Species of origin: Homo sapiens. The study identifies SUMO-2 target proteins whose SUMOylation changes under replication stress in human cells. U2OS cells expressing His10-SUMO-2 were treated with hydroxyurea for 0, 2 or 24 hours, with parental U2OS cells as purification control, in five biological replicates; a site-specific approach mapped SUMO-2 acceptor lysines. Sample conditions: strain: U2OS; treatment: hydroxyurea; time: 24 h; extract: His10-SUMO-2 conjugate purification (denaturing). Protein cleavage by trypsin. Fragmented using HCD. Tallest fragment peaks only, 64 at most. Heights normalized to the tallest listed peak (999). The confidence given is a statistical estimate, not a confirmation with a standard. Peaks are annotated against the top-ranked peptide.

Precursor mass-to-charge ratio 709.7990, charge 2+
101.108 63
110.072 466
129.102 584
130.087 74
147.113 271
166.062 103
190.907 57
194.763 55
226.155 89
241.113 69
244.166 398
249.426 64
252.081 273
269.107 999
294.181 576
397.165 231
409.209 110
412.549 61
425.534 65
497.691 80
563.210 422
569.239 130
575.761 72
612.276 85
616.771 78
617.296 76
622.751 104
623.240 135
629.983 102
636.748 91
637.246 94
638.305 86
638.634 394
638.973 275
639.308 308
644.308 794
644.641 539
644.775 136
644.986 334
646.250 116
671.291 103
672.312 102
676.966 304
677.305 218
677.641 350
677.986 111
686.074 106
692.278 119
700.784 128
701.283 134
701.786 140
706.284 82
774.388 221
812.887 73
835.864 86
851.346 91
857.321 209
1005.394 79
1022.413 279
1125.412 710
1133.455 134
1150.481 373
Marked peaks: immonium K 101.108, immonium H 110.072, y1-H2O+ 129.102, y1-NH3+ 130.087, y1+ 147.113, a2+ 241.113, b2+ 269.107, y2+ 294.181, b3+ 397.165, y3+ 409.209, b8++ 563.210, y4+ 569.239, b9++ 636.748, b9++ M+1 637.246, prec-NH3++ 701.283, prec-NH3++ M+1 701.786, y7-NH3+ 1005.394, b8+ 1125.412, y8-NH3+ 1133.455, y8+ 1150.481
Best hit: MHQC(+57.02)RHC(+57.02)DFK, confident
PTMs: carbamidomethylation on C4 and carbamidomethylation on C7
Calculated mass: 1417.5802 Da
Precursor error: +2.3 ppm
Cleavages seen: 6 of 9
Order not shown by the fragments: M1-H2, C4-H6